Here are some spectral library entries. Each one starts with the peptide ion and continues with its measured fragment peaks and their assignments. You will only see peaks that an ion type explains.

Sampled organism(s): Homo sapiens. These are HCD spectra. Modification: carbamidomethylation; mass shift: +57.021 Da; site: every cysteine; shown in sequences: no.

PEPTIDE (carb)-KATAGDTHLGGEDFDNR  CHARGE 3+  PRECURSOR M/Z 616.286
110.072 | 29 (imm. H); 143.119 | 6 (int LG-CO); 171.114 | 5 (int LG);
172.109 | 5 (b1); 175.120 | 15 (y1); 225.136 | 5 (b2-H2O);
226.120 | 9 (b2-NH3); 239.116 | 10 (int TH); 243.147 | 8 (b2);
272.137 | 5 (y2-NH3); 289.164 | 64 (y2); 308.174 | 15 (int HLG);
352.200 | 8 (int THL); 404.685 | 4 (b8-NH3++); 551.261 | 15 (y4);
570.255 | 7 (b6-NH3); 630.788 | 5 (y11++); 666.290 | 10 (y5);
671.304 | 5 (b7-NH3); 716.813 | 5 (y13++); 752.334 | 7 (y14++);
795.333 | 5 (y6); 802.856 | 8 (y15++); 808.365 | 16 (b8-NH3);
838.374 | 10 (y16++); 852.356 | 17 (y7); 909.377 | 100 (y8);
1022.457 | 36 (y9)
Match confidence: near certain, 99%